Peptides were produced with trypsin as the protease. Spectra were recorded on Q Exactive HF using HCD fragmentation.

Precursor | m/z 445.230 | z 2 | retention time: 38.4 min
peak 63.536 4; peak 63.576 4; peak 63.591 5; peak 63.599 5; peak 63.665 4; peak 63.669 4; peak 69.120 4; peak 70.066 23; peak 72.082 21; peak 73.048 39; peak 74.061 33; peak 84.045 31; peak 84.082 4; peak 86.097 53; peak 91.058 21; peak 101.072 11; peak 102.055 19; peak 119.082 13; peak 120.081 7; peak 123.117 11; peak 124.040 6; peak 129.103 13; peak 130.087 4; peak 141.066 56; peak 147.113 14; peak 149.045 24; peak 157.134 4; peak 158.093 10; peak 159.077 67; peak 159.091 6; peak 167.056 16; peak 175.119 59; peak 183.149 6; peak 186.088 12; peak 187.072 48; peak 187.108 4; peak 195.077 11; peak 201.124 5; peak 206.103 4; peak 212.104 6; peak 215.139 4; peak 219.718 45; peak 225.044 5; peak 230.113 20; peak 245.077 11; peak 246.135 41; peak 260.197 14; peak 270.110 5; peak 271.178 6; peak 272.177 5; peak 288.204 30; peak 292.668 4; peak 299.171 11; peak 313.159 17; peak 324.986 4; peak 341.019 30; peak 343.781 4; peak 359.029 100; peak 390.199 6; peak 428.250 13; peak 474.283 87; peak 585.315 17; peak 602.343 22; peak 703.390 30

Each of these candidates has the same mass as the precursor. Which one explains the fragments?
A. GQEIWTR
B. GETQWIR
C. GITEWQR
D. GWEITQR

It is B, GETQWIR.

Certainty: 99%
Explained peaks:
mz,ion
74.061,imm T
84.045,imm E-H2O
86.097,imm L/I
101.072,imm Q
102.055,imm E
158.093,y1-NH3+
159.077,a2+
159.091,imm W
175.119,y1+
187.072,b2+
270.110,b3-H2O+
271.178,y2-NH3+
288.204,y2+
474.283,y3+
585.315,y4-NH3+
602.343,y4+
703.390,y5+